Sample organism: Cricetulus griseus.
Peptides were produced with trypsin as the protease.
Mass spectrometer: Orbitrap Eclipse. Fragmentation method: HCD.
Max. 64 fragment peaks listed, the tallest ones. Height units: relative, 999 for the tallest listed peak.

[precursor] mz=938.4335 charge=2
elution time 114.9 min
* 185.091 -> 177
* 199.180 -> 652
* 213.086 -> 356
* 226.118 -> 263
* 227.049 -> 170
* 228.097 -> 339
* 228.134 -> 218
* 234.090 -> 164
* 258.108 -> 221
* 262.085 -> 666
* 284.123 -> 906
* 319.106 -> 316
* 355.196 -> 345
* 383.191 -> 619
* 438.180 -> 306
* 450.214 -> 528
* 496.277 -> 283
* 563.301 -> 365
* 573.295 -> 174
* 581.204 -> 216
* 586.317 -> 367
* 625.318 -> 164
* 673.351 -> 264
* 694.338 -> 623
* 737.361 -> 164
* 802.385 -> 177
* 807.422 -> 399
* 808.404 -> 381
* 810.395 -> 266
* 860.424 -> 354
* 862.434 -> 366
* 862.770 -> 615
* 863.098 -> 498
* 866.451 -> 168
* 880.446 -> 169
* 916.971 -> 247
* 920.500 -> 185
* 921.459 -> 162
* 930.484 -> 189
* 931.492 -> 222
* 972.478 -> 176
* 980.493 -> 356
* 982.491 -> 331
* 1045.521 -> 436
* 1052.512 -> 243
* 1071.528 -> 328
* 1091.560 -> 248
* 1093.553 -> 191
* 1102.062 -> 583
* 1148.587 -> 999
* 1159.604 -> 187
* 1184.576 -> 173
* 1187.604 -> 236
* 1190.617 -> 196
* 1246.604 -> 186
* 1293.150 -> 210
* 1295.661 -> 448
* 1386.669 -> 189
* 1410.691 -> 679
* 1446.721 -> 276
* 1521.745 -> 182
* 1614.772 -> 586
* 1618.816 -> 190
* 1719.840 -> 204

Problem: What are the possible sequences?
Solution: TC[+57.0215]GFDFGGNIIMLSTDK (confidence 0.99)

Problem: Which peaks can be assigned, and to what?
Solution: y4 450.21, y5 +L 563.30, y6 +M 694.34, y7 +I 807.42, y8 +I 920.50, y10 +GN 1091.56, y11 +G 1148.59, y12 +F 1295.66, y13 +D 1410.69, y15 +GF 1614.77, b2 +TC[+57.0215] 262.09, b3 +G 319.11, b5 +FD 581.20, a2 234.09
Likely interfering peptide: LLPDAVLEQLTTASEADIKESPENVK/3 at m/z 937.49, with y5 586.32, y6 673.35, y7 802.39, y8 930.48